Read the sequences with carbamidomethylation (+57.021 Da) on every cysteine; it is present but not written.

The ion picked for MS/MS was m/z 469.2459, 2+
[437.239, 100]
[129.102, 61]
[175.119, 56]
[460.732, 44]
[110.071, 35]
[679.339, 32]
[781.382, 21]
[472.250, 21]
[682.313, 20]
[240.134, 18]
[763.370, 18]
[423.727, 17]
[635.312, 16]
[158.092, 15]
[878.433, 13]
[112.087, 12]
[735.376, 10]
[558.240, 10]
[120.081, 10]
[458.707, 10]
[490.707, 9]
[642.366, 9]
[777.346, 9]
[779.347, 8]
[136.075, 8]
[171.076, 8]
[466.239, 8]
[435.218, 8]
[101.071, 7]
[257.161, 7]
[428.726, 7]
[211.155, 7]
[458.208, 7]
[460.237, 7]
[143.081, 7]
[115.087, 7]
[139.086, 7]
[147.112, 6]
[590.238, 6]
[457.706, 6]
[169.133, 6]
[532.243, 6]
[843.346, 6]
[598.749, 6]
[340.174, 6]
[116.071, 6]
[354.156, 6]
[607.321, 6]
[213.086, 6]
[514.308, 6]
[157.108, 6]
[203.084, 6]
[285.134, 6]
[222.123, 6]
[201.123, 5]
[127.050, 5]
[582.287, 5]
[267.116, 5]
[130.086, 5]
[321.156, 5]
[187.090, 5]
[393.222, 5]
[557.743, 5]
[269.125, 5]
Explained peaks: 175.119 y1; 466.239 y3; 682.313 y5; 781.382 y6; 472.250 b4; 635.312 b5; 763.370 b6; 157.108 y1-H2O; 158.092 y1-NH3; 607.321 a5; 735.376 a6; 460.237 precursor-H2O²⁺; 460.732 precursor-NH3²⁺; 101.071 imm Q; 112.087 imm R-NH3; 136.075 imm Y
Likeliest peptide: RVSEYQR
How sure: very strong, 98%
Formula: C39H64N14O13 | Calculated monoisotopic mass: 936.4777 Da | Precursor error: -0.5 ppm | Taxon: Homo sapiens

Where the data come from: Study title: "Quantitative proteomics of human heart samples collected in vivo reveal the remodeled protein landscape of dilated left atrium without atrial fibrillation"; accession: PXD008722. Organism of origin: Homo sapiens. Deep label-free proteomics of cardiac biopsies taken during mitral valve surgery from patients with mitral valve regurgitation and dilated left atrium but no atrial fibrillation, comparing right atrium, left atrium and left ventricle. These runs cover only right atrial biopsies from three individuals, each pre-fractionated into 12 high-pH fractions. Experimental condition: material: right atrium biopsy; clinical group: mitral valve regurgitation; fraction: 11. Digestion: trypsin. The spectra come from Q Exactive, and fragmentation was by HCD.